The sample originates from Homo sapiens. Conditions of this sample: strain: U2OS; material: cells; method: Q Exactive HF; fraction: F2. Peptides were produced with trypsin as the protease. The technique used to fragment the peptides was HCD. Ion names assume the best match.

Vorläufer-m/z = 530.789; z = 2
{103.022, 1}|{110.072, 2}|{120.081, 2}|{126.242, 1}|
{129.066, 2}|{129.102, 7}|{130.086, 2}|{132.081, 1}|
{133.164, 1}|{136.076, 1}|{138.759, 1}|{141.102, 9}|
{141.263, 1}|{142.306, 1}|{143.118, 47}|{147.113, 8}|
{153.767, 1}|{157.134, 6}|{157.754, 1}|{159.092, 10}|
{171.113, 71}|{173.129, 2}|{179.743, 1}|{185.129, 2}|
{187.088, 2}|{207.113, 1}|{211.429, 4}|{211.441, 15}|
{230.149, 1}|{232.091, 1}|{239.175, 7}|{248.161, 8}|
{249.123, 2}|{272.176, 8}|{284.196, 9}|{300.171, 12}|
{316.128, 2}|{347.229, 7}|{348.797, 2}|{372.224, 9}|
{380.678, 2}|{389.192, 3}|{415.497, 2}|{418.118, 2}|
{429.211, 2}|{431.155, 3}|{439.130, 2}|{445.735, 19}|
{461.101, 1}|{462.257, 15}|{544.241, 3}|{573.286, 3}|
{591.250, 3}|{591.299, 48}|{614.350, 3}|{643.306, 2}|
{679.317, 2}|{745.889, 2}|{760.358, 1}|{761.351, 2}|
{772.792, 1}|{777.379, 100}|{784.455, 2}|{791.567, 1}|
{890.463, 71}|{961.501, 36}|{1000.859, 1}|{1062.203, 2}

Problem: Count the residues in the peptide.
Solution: Residue count: 9.

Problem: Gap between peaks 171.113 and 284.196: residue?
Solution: Spacing 113.083 -> leucine or isoleucine (L/I), residue mass 113.084.

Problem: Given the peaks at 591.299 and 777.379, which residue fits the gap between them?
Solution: They sit 186.080 apart, and that matches tryptophan (W) (residue mass 186.079).

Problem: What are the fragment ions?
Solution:
m/z 147.113: y1
m/z 248.161: y2
m/z 347.229: y3
m/z 462.257: y4
m/z 591.299: y5
m/z 777.379: y6
m/z 389.192: y6^2+
m/z 890.463: y7
m/z 445.735: y7^2+
m/z 961.501: y8
m/z 171.113: b2
m/z 284.196: b3
m/z 129.102: y1-H2O
m/z 130.086: y1-NH3
m/z 230.149: y2-H2O
m/z 573.286: y5-H2O
m/z 760.358: y6-NH3
m/z 380.678: y6-NH3^2+
m/z 143.118: a2
m/z 157.134: int(AL-CO)
m/z 185.129: int(AL)
m/z 272.176: int(LW-CO)
m/z 300.171: int(LW)
m/z 316.128: int(WE)
m/z 429.211: int(LWE)
m/z 431.155: int(WED)
m/z 544.241: int(LWED)
m/z 159.092: immonium W

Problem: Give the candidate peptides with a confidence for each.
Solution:
- VALWEDVTK (almost certain, 99%)

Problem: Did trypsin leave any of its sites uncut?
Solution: Zero.

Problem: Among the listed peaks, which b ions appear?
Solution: b2 and b3.